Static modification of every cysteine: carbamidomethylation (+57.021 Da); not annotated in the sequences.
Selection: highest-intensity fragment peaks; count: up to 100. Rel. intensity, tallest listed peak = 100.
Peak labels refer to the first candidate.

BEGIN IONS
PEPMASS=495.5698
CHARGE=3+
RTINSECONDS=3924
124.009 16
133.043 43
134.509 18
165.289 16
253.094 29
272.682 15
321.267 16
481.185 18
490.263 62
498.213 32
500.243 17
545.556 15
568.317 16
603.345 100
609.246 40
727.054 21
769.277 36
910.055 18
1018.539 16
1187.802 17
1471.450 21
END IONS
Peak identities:
490.26 y_4
603.35 y_5 +L
253.09 b_2 +DH
481.19 b_4 +PM
609.25 b_5 +Q
769.28 b_6 +C
133.04 immonium C(cam)
Best hit: DHPMQCILTRVD 0.99
Calculated mass: 1483.6912 Da
Mass error: -2.4 ppm
Bond coverage: 6 of 11
Cleavage: one end was not made by the enzyme

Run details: The digest was prepared with Asp-N. Instrument used: Orbitrap Exploris 480. Fragmentation used: HCD.